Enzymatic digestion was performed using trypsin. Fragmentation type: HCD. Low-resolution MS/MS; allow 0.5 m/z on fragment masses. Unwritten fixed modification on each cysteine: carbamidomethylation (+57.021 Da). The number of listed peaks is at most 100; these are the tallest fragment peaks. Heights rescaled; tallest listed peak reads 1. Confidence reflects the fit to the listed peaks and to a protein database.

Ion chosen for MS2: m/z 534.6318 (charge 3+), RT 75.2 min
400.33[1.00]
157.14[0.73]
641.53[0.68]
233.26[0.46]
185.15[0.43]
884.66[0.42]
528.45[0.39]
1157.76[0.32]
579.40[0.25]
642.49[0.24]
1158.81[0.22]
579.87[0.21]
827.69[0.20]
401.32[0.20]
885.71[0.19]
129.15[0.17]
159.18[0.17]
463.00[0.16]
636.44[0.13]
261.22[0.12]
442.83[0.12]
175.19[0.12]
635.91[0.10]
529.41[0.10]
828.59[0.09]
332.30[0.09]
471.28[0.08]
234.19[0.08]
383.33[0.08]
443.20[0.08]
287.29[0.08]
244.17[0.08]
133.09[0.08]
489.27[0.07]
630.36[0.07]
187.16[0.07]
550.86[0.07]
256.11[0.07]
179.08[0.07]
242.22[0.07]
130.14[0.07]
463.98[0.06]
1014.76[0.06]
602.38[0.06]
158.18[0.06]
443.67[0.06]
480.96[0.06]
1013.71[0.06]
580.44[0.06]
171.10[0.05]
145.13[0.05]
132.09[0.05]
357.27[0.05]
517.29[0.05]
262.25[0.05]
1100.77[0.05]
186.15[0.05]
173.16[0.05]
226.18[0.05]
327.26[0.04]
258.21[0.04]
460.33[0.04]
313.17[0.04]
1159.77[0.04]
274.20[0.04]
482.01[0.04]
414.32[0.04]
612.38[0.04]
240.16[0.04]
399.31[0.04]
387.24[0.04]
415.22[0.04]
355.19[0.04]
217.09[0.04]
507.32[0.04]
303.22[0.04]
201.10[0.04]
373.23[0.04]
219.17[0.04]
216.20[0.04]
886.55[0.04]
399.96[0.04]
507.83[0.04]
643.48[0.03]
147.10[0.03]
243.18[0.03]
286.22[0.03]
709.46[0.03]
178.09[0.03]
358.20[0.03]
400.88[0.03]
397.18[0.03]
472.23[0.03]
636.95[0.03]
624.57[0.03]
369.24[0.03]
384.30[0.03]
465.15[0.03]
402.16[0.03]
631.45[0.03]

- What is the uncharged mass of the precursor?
  In daltons, 1600.874, from (m/z − 1.00728) × 3.

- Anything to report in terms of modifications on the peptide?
  No, none to report.

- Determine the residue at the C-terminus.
  Residue: arginine (R).

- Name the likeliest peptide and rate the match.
  ALFLGSEGWLKPGAR, 0.99

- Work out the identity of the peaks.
  - 400.33: y4
- 157.14: y1-H2O or a2
- 641.53: y6
- 185.15: b2
- 884.66: y8
- 528.45: y5
- 1157.76: y11
- 579.40: y11++
- 642.49: y6 isotope
- 1158.81: y11 isotope
- 827.69: y7
- 885.71: y8 isotope
- 159.18: immonium W
- 442.83: y8++
- 175.19: y1
- 635.91: y12++
- 529.41: y5 isotope
- 828.59: y7 isotope
- 332.30: b3
- 383.33: y4-NH3
- 550.86: y10++
- 1013.71: y9
- 1100.77: y10
- 414.32: y7++
- 303.22: y3
- 286.22: y3-NH3
- 709.46: y13++
- 384.30: y4-NH3 isotope